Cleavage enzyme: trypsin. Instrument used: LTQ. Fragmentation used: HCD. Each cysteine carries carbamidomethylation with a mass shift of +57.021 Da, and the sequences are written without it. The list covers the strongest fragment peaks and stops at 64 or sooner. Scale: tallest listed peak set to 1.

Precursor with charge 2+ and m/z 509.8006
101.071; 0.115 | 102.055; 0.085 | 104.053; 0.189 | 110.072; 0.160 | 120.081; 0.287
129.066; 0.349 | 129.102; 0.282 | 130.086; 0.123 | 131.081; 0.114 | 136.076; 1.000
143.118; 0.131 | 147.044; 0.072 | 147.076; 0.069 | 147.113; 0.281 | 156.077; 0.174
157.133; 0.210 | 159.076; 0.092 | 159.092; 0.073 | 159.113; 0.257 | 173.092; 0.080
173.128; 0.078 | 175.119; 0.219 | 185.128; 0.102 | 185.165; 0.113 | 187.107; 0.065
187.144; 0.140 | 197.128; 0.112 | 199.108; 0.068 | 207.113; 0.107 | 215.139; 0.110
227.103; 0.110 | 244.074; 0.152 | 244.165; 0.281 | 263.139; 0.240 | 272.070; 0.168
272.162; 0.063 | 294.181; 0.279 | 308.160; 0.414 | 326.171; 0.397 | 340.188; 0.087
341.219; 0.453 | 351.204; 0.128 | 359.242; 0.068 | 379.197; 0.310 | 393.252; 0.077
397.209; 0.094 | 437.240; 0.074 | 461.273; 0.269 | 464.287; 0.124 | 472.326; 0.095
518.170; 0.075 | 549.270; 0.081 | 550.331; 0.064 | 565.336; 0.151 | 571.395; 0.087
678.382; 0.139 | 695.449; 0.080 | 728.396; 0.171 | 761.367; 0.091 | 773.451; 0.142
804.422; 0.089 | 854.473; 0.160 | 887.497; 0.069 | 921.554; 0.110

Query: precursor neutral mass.
Neutral mass = 2 × (m/z − 1.00728) = 1017.587 Da.

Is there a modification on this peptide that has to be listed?
Negative.

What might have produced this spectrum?
#1 PPELIQPPK [99%]

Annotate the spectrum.
341.219: y3; 129.102: y1-H2O; 147.113: y1; 244.165: y2; 461.273: y8²⁺; 854.473: b8-H2O; 565.336: y5-NH3; 678.382: b6; 130.086: y1-NH3; 101.071: Imm-Q; 340.188: int PEL; 102.055: Imm-E; 695.449: y6; 437.240: b4